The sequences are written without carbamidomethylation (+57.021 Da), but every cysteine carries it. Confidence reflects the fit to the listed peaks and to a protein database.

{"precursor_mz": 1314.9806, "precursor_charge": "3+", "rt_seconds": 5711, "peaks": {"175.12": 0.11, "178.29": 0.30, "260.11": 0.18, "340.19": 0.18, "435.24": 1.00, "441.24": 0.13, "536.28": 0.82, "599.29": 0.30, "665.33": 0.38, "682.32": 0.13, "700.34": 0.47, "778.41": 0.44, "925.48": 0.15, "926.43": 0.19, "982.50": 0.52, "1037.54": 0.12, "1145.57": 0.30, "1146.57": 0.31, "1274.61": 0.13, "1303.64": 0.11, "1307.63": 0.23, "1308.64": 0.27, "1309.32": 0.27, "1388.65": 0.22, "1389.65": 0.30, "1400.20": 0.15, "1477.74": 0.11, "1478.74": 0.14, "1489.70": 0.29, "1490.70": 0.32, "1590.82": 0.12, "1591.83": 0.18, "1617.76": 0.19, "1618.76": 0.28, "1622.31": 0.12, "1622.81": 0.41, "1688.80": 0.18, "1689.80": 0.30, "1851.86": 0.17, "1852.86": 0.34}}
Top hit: VCPIETPEGPNIGLIN[+0.9840]SLSVYAQTNEYGFLETPYR (fair, 75%); else VCPIETPEGPNIGLINSLSVYAQTNEYGFLETPYR at M+1 (speculative, 10%)
Protein: DNA-directed RNA polymerase subunit beta (rpoB, P0A8V4); Protein positions: 558-592; Species: Escherichia coli; Neutral mass: 3941.920 Da
Ion assignments under the best match:
| m/z | ion |
|---|---|
| 175.12 | y1 |
| 260.11 | b2 |
| 340.19 | internal PIE |
| 435.24 | y3 |
| 441.24 | internal PIET |
| 536.28 | y4 |
| 599.29 | b5 |
| 665.33 | y5 |
| 682.32 | b6-H2O |
| 700.34 | b6 |
| 778.41 | y6 |
| 925.48 | y7 |
| 926.43 | b8 |
| 982.50 | y8 |
| 1145.57 | y9 |
| 1146.57 | y9+i |
| 1274.61 | y10 |
| 1307.63 | b12 |
| 1308.64 | b12+i |
| 1388.65 | y11 |
| 1389.65 | y11+i |
| 1477.74 | b14 |
| 1478.74 | b14+i |
| 1489.70 | y12 |
| 1490.70 | y12+i |
| 1590.82 | b15 |
| 1591.83 | b15+i |
| 1617.76 | y13 |
| 1618.76 | y13+i |
| 1622.31 | y29(2+) |
| 1622.81 | y29(2+)+i |
| 1688.80 | y14 |
| 1689.80 | y14+i |
| 1851.86 | y15 |
| 1852.86 | y15+i |

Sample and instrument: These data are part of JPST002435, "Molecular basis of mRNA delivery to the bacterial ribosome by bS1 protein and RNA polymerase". The analysed material came from Escherichia coli. Experimental condition: fraction: peptide SEC fraction 5. Digested with trypsin. MS instrument: Orbitrap Fusion Lumos | fragmentation: HCD.